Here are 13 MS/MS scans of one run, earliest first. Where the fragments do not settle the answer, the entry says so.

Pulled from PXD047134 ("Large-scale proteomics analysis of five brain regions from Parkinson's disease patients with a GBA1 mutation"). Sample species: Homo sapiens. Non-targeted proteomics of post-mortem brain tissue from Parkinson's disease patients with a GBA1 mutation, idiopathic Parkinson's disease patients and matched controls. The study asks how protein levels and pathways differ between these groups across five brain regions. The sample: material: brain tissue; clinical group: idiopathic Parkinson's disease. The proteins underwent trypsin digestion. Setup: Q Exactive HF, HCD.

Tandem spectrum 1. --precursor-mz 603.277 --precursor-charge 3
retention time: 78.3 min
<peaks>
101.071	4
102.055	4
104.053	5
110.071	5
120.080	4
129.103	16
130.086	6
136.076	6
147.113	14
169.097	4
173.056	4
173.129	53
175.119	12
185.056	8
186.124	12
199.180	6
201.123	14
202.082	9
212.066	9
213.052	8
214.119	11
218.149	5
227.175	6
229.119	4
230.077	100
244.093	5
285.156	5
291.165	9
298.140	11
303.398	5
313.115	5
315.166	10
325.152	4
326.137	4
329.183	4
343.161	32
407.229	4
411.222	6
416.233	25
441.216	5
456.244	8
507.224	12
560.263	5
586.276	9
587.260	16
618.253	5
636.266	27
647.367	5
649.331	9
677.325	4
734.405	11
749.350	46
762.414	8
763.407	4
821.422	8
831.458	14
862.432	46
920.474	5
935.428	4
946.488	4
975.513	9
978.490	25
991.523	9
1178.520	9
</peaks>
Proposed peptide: SLDGASVNEN[Deamidated]HEIYMK, weak, 60% / SLDGASVN[Deamidated]ENHEIYMK, very weak, 5% / none of these, very weak, 35%
Observed mass: 1806.809 Da
Explained peaks, assuming the first:
- 102.055: imm(E)
- 104.053: imm(M)
- 110.071: imm(H)
- 129.103: y1-H2O+
- 130.086: y1-NH3+
- 136.076: imm(Y)
- 147.113: y1+
- 173.129: a2+
- 201.123: b2+
- 298.140: b3-H2O+
- 441.216: y3+
- 935.428: y7+
- 1178.520: y9+

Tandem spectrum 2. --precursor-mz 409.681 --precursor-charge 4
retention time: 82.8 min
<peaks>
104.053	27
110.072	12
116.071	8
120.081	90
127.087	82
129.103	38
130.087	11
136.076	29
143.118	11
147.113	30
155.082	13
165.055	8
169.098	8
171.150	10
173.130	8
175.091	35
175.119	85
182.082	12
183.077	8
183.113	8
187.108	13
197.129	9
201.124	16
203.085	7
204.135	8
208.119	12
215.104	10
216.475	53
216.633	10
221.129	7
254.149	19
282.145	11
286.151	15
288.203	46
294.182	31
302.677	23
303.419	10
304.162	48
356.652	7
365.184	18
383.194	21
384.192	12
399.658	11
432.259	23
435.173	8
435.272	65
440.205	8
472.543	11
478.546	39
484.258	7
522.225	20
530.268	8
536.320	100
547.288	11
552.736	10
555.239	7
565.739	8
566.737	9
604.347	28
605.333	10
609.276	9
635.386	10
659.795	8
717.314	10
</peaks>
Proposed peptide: AMDTLGIEYGDKER with a calcium ion in place of two protons (+37.947 Da); the site is not settled, strong, 90%
Observed mass: 1634.695 Da
Explained peaks:
- 104.053: imm(M)
- 136.076: imm(Y)
- 175.091: a2+
- 175.119: y1+
- 203.085: b2+
- 208.119: y3-NH3++
- 216.633: y3++
- 286.151: y2-H2O+
- 304.162: y2+
- 384.192: y6++
- 432.259: y3+
- 440.205: y11+++
- 478.546: y12+++
- 522.225: y13+++
- 547.288: y4+
- 552.736: y9++
- 609.276: y10++
- 659.795: y11++
- 717.314: y12++

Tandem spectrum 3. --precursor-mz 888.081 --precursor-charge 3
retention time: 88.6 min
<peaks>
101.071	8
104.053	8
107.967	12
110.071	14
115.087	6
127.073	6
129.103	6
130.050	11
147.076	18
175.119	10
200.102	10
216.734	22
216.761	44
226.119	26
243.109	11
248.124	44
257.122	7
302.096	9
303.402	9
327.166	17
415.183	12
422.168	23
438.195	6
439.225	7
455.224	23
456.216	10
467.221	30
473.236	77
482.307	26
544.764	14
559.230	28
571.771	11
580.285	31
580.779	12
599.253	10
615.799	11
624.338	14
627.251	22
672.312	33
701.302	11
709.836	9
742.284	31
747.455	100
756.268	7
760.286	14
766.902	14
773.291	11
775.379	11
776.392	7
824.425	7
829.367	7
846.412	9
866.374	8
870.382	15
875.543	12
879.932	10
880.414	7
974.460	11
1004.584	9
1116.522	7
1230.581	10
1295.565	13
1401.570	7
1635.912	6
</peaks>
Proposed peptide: NPHVQQAAQNAAMGAAQGAMNQPQTQ, strong, 90%
Backbone bonds with an ion: 10 of 25; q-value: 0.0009; Observed mass: 2661.221 Da; Peptide ends: one end was not made by the enzyme
Explained peaks:
- 101.071: imm(Q)
- 104.053: imm(M)
- 110.071: imm(H)
- 130.050: y1-NH3+
- 147.076: y1+
- 200.102: internal GAA
- 248.124: y2+
- 257.122: internal NAA
- 327.166: internal PQT
- 455.224: y4-H2O+
- 456.216: y4-NH3+
- 473.236: y4+
- 544.764: b10++
- 571.771: b11-NH3++
- 580.285: b11++
- 615.799: b12++
- 672.312: b13-H2O++
- 709.836: b14++
- 775.379: b7+
- 829.367: y7-NH3+
- 846.412: b8+
- 974.460: b20++
- 1230.581: b12+

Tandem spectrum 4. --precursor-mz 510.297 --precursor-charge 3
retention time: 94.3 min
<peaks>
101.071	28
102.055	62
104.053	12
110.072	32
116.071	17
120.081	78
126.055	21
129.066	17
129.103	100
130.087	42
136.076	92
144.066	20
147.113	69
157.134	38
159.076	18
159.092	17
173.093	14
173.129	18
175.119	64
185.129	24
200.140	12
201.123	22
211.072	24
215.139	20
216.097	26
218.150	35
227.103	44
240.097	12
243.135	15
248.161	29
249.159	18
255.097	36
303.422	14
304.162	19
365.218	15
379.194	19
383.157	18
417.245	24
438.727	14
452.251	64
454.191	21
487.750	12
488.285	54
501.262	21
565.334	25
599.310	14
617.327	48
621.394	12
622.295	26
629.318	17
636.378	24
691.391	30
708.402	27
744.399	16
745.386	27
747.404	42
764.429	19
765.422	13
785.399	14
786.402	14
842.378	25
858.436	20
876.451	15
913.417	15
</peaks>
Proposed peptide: ISEKHDVVFLITK, moderate, 70% / none of these, very weak, 30%
Observed mass: 1527.869 Da
Explained peaks:
- 102.055: imm(E)
- 110.072: imm(H)
- 116.071: y2-NH3++
- 120.081: imm(F)
- 129.103: y1-H2O+
- 130.087: y1-NH3+
- 147.113: y1+
- 173.129: a2+
- 201.123: b2+
- 248.161: y2+
- 621.394: y5+
- 708.402: y12++

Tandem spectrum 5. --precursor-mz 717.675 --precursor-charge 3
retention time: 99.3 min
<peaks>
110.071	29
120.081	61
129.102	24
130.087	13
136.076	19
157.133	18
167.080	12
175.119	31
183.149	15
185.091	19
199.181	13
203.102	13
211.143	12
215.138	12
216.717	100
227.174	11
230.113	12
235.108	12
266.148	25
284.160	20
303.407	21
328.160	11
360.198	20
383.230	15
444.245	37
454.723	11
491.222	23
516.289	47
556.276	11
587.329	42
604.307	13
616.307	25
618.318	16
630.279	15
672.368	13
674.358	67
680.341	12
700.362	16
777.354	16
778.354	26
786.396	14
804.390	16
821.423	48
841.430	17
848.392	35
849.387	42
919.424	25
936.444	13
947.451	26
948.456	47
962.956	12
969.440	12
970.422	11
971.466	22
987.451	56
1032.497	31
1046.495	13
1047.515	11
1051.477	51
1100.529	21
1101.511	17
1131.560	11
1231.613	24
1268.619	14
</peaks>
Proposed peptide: LTGFHETSNIN[Deamidated]DFSAGVANR, very strong, 99%
Backbone bonds with an ion: 10 of 19; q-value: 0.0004; Observed mass: 2150.003 Da
Explained peaks:
- 110.071: imm(H)
- 120.081: imm(F)
- 175.119: y1+
- 215.138: b2+
- 360.198: y3+
- 516.289: y5+
- 587.329: y6+
- 674.358: y7+
- 804.390: y8-NH3+
- 821.423: y8+
- 919.424: y9-NH3+
- 936.444: y9+
- 969.440: b9-H2O+
- 970.422: b9-NH3+
- 987.451: b9+
- 1051.477: y10+
- 1100.529: b10+

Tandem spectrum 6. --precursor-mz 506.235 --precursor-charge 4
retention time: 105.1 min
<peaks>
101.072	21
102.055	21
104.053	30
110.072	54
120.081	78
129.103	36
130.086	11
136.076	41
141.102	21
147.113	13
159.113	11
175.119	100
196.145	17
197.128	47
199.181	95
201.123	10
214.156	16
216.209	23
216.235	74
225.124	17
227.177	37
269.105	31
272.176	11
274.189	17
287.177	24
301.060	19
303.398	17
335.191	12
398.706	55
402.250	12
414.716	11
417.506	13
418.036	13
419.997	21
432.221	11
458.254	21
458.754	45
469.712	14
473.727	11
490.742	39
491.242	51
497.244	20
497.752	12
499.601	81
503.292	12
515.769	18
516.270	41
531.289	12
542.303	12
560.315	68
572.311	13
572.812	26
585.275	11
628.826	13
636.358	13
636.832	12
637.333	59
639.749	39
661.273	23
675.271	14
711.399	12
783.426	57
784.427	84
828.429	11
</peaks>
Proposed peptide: MHTTFEHDIQALGTQVR with a calcium ion in place of two protons (+37.947 Da) (unlocalised), strong, 90%
Observed mass: 2020.911 Da
Explained peaks:
- 101.072: imm(Q)
- 104.053: imm(M)
- 110.072: imm(H)
- 120.081: imm(F)
- 175.119: y1+
- 269.105: b2+
- 274.189: y2+
- 402.250: y3+
- 503.292: y4+
- 542.303: y5-H2O+
- 560.315: y5+
- 585.275: y15+++
- 639.749: b10++
- 675.271: b11++

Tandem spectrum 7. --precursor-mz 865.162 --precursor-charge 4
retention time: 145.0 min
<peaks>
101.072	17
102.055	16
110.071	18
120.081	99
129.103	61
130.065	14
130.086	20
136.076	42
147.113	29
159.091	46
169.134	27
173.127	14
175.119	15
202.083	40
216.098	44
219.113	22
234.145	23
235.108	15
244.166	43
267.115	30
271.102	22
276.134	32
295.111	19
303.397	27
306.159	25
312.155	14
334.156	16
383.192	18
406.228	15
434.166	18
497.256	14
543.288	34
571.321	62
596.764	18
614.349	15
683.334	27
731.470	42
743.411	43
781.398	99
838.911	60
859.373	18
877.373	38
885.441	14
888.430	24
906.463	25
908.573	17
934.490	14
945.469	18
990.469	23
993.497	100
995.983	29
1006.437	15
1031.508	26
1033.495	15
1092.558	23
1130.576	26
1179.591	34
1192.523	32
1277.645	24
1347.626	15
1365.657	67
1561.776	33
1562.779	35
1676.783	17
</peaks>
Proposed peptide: WFKN[Deamidated]GNELSDFQTNVDPVGESVSYSIHSTAK, moderate, 75% / WFKNGN[Deamidated]ELSDFQTNVDPVGESVSYSIHSTAK, very weak, 20%
Observed mass: 3456.619 Da
Explained peaks, assuming the first:
- 101.072: imm(Q)
- 102.055: imm(E)
- 110.071: imm(H)
- 120.081: imm(F)
- 129.103: y1-H2O+
- 130.086: y1-NH3+
- 136.076: imm(Y)
- 147.113: y1+
- 159.091: imm(W)
- 216.098: internal TN
- 276.134: internal FQ
- 306.159: a2+
- 312.155: internal VDP
- 334.156: b2+
- 383.192: internal PVGE
- 406.228: y4+
- 497.256: y9++
- 543.288: y5+
- 596.764: b10++
- 683.334: y13++
- 743.411: y7+
- 781.398: y15++
- 838.911: y16++
- 859.373: b7-H2O+
- 877.373: b7+
- 888.430: y17++
- 906.463: y8+
- 945.469: y18++
- 990.469: b8+
- 993.497: y9+
- 995.983: y19++
- 1092.558: y10+
- 1179.591: y11+
- 1192.523: b10+
- 1365.657: y13+
- 1561.776: y15+
- 1562.779: y15+ iso1
- 1676.783: y16+

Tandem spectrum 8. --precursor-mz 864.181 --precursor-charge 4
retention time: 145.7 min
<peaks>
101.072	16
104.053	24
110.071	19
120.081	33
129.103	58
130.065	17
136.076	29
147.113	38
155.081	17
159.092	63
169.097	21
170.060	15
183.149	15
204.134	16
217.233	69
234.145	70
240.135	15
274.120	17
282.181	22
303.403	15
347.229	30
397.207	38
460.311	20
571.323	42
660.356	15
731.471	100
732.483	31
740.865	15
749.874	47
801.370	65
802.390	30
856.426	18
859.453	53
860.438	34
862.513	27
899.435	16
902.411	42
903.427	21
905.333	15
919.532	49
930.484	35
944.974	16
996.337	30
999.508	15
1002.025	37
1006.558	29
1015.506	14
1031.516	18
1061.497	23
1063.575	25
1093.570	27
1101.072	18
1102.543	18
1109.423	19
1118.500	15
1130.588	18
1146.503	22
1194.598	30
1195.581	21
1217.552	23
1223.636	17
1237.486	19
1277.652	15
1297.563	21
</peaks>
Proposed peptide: WSGPLSLQEVD[Dehydrated]EQPQHPLHVTYAGAAVDELGK, very weak, 20% / WSGPLSLQE[Dehydrated]VDEQPQHPLHVTYAGAAVDELGK, very weak, 5% / WSGPLS[Dehydrated]LQEVDEQPQHPLHVTYAGAAVDELGK, very weak, 5% / none of these, moderate, 70%
Observed mass: 3452.695 Da
Explained peaks, assuming the first:
- 101.072: imm(Q)
- 110.071: imm(H)
- 129.103: y1-H2O+
- 136.076: imm(Y)
- 147.113: y1+
- 159.092: imm(W)
- 204.134: y2+
- 274.120: b2+
- 660.356: y6+
- 859.453: y9+
- 930.484: y10+
- 944.974: y18-NH3++
- 1002.025: y19++
- 1093.570: y11+
- 1130.588: y21++
- 1194.598: b11+

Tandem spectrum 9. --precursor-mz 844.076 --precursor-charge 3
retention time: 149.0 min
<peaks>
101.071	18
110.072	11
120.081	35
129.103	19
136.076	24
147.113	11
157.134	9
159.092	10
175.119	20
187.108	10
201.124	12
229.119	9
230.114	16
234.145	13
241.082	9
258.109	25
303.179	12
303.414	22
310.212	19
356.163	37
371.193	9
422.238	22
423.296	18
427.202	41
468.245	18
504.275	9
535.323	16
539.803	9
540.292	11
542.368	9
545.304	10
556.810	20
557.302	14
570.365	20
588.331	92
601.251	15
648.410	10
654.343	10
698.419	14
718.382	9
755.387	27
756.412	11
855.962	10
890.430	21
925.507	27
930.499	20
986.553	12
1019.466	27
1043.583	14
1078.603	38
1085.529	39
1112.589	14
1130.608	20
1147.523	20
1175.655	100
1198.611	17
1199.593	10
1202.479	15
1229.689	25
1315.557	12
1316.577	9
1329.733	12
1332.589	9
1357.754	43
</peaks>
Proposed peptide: QELMTYSHDNIIC[Carbamidomethyl]GITSVSFSK, strong, 90%
Backbone bonds with an ion: 10 of 21; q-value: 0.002; Observed mass: 2529.206 Da; Peptide ends: one end was not made by the enzyme
Explained peaks:
- 101.071: a1+
- 110.072: imm(H)
- 120.081: imm(F)
- 129.103: y1-H2O+
- 136.076: imm(Y)
- 147.113: y1+
- 230.114: a2+
- 234.145: y2+
- 241.082: b2-NH3+
- 258.109: b2+
- 371.193: b3+
- 468.245: y4+
- 601.251: b10-H2O++
- 654.343: y6+
- 755.387: y7+
- 925.507: y9+
- 1085.529: y10+
- 1198.611: y11+
- 1202.479: b10-NH3+
- 1315.557: b11-NH3+
- 1332.589: b11+

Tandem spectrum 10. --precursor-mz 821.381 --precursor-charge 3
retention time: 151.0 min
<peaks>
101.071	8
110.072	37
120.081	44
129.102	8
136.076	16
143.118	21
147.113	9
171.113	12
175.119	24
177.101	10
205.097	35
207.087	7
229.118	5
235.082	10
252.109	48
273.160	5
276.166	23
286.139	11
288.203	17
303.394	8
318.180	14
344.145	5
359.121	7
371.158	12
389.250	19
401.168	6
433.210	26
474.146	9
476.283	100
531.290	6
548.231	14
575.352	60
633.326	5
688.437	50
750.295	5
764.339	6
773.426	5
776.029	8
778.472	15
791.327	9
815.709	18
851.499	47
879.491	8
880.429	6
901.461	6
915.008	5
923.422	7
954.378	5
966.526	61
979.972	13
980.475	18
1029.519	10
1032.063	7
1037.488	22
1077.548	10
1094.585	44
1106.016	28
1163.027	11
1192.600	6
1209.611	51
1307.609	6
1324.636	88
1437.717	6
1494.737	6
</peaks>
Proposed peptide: HNHDLSSYQDTIQQLENELR + a sodium ion in place of a proton (+21.982 Da) (site open), strong, 90%
Observed mass: 2461.121 Da
Explained peaks:
- 101.071: imm(Q)
- 110.072: imm(H)
- 136.076: imm(Y)
- 175.119: y1+
- 235.082: b2-NH3+
- 252.109: b2+
- 288.203: y2+
- 344.145: b6-NH3++
- 371.158: b3-H2O+
- 531.290: y4+
- 773.426: y6+
- 815.709: p-NH3+++
- 901.461: y7+
- 923.422: y15++
- 979.972: y16++
- 980.475: y16++ iso1
- 1029.519: y8+
- 1037.488: y17++
- 1106.016: y18++
- 1163.027: y19++

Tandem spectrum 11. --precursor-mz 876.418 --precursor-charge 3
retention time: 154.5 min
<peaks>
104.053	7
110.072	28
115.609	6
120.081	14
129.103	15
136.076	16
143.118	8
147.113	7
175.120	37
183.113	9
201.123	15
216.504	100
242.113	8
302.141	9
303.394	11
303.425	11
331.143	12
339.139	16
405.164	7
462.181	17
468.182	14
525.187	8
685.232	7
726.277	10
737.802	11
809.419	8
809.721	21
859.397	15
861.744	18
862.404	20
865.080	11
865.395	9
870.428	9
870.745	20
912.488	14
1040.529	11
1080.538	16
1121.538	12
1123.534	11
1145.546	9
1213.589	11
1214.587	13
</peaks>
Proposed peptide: SNHEEEVADLLAQIQASHITVER with a calcium ion in place of two protons (+37.947 Da); the site is not settled, weak, 40% / none of these, weak, 60%
Observed mass: 2626.232 Da
Explained peaks:
- 110.072: imm(H)
- 175.120: y1+
- 339.139: b3+
- 468.182: b4+
- 525.187: b9++
- 726.277: b6+
- 737.802: b13++
- 870.428: p-H2O+++
- 870.745: p-NH3+++
- 912.488: y8+
- 1040.529: y9+
- 1080.538: y19++
- 1213.589: y21++

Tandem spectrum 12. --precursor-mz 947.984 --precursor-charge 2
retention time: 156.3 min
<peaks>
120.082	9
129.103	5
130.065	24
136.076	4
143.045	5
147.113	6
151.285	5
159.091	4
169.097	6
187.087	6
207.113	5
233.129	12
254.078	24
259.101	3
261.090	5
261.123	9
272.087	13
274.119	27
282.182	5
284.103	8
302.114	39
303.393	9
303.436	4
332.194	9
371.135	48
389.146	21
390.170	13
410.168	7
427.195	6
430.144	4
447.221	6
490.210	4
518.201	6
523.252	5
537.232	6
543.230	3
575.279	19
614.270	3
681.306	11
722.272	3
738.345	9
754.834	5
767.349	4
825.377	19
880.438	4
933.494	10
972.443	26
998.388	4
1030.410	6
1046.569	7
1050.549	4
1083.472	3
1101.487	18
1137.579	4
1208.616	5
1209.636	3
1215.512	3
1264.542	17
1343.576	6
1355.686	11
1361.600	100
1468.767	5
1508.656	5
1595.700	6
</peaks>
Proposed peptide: SGNPAIFASGIIMDSSISK, strong, 90%
Backbone bonds with an ion: 9 of 18; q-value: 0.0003; Observed mass: 1893.953 Da; Peptide ends: one end was not made by the enzyme
Explained peaks:
- 120.082: imm(F)
- 129.103: y1-H2O+
- 147.113: y1+
- 259.101: b3+
- 410.168: b5-NH3+
- 427.195: b5+
- 523.252: b6-NH3+
- 767.349: y7+
- 880.438: y8+
- 1050.549: y10+
- 1137.579: y11+
- 1208.616: y12+
- 1355.686: y13+
- 1468.767: y14+

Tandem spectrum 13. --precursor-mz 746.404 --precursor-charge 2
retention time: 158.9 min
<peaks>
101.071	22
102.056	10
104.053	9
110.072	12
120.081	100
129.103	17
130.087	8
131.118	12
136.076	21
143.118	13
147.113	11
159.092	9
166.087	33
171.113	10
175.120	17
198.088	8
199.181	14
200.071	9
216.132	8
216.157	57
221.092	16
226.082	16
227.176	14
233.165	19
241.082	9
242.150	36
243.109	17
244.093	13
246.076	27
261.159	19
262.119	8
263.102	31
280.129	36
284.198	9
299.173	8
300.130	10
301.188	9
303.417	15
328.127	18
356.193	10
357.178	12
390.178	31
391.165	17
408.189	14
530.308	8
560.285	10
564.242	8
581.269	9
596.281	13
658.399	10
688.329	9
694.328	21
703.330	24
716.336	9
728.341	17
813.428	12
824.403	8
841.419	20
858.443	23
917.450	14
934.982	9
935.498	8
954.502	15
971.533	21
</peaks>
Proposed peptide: LFNGQQGIIIQNF, very strong, 99%
Backbone bonds with an ion: 8 of 12; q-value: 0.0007; Observed mass: 1490.793 Da; Peptide ends: one end was not made by the enzyme
Explained peaks:
- 101.071: imm(Q)
- 120.081: imm(F)
- 166.087: y1+
- 233.165: a2+
- 261.159: b2+
- 262.119: y2-H2O+
- 263.102: y2-NH3+
- 280.129: y2+
- 284.198: internal GII
- 299.173: internal QGI
- 300.130: internal NGQ
- 356.193: internal IQN
- 390.178: y3-H2O+
- 391.165: y3-NH3+
- 408.189: y3+
- 560.285: b5+
- 688.329: b6+
- 728.341: b7-NH3+
- 841.419: b8-NH3+
- 858.443: b8+
- 954.502: b9-NH3+
- 971.533: b9+